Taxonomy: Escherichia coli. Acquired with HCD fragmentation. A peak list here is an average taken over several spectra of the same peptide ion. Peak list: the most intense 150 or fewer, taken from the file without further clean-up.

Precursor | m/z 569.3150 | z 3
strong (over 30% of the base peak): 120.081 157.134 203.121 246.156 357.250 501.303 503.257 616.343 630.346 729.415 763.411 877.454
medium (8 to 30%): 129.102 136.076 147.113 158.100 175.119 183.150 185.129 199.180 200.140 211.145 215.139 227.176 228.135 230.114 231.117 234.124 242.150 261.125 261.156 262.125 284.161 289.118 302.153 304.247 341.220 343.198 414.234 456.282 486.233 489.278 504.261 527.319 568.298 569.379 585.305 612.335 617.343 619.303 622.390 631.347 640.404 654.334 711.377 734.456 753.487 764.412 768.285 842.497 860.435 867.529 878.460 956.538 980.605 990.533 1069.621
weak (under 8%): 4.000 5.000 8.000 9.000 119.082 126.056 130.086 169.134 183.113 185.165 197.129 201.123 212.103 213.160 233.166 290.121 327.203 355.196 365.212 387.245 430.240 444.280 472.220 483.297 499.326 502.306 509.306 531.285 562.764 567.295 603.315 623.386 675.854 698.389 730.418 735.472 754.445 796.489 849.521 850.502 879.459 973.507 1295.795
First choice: MVAISTLLNFIQEAR
Posterior probability: 0.99
PTMs: none
Formula: C76H128N20O22S
Calculated mass: 1704.9233 Da
Explained intensity: 39%
Bond coverage: 10 of 14
From protein: Magnesium-transporting ATPase, P-type 1 (mgtA, P0ABB8)
Order taken from the database: M1-V2, I4-T6, Q12-E13
Peak assignments:
120.081  imm(F)
175.119  y1
203.121  a2
231.117  b2
246.156  y2
302.153  b3
341.220  int LLN
486.233  y4-NH3
503.257  y4
504.261  y4 13C
585.305  b6-H2O
603.315  b6
616.343  y5
617.343  y5 13C
698.389  b7-H2O
729.415  y13-H2O^2
763.411  y6
764.412  y6 13C
860.435  y7-NH3
877.454  y7
878.460  y7 13C
879.459  y7 13C2
973.507  y8-NH3
990.533  y8